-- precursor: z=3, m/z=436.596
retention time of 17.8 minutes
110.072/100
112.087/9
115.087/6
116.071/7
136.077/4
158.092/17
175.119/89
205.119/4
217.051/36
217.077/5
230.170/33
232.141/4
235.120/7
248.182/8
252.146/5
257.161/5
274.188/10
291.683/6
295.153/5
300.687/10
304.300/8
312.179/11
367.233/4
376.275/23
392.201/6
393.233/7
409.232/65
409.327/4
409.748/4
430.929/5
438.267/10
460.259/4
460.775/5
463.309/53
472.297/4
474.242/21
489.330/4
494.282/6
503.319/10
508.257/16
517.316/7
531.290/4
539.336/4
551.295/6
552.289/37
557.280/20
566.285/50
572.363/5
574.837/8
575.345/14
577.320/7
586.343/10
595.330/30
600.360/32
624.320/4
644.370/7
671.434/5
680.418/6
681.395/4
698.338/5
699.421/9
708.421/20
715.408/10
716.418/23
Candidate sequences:
#1 [TMT6plex]-YTTLHSK[TMT6plex] (99%)
Modified residues: a TMT 6/10/11-plex tag on the N-terminus and a TMT 6/10/11-plex tag on K7
Monoisotopic mass: 1306.7651 Da
Matched intensity: 29%
Cleavages seen: 6 of 6
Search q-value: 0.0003
Source protein: Microtubule-actin cross-linking factor 1 (Macf1, D3ZHV2)
Taxon: Rattus norvegicus
Stretches of unproven order: none
Peak labels: [(110.072, "immonium H"), (136.077, "immonium Y"), (230.170, "tag ion"), (291.683, "y3-H2O++"), (300.687, "y3++"), (376.275, "y1"), (393.233, "b1"), (463.309, "y2"), (494.282, "b2"), (577.320, "b3-H2O"), (595.330, "b3")]

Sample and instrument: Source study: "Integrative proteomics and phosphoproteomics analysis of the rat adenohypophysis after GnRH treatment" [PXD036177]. The material is from Rattus norvegicus. Experimental condition: material: adenohypophysis; multiplexed conditions: negative control and GnRH (gonadorelin) treated. Proteins were digested with trypsin. Fragmentation was carried out by HCD, with Q Exactive HF as the instrument.